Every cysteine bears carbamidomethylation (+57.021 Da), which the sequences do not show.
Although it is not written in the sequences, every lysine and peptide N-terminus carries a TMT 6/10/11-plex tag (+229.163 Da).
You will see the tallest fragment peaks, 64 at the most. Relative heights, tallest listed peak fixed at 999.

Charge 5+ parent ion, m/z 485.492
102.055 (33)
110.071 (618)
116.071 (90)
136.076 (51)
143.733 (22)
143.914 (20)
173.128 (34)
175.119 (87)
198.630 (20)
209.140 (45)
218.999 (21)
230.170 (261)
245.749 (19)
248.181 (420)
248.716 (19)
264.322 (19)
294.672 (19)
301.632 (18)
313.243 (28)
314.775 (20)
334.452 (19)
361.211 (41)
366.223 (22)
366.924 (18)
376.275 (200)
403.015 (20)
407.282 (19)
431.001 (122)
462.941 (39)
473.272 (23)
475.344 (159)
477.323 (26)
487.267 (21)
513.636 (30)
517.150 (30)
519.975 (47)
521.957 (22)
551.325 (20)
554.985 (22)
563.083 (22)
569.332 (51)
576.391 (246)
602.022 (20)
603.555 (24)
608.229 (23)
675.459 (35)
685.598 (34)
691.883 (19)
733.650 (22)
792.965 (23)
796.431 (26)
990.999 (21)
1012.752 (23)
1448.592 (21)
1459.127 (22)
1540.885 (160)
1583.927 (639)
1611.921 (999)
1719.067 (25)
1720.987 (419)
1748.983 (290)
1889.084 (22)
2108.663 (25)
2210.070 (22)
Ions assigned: 1611.921 = b12 | 1583.927 = a12 | 110.071 = imm H | 1720.987 = a13 | 1748.983 = b13 | 230.170 = cleaved tag | 576.391 = y3 | 376.275 = y1 | 1540.885 = b11 | 475.344 = y2 | 462.941 = b9^3 | 675.459 = y4 | 102.055 = imm E
Best match: AVAREESGKPGAHVTVK
Estimated probability: 90%
Chemical formula: C98[13C]12H186N27[15N]3O30; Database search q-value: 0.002; Protein: Heterogeneous nuclear ribonucleoproteins A2/B1 (HNRNPA2B1, P22626); Protein positions: 96-112; Taxon: Homo sapiens; Order not fixed by the main ion series: A1-K9, P10-G11

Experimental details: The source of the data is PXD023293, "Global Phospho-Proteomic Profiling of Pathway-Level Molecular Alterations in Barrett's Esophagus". Taxonomy: Homo sapiens. Sample details: material: esophageal biopsy; multiplexed: Barrett's esophagus, paired adjacent normal and non-Barrett's control biopsies. Enzyme: trypsin. Acquisition instrument: Q Exactive HF-X. The peak lists were processed by MaxQuant, which moves fragments of known charge to their 1+ m/z.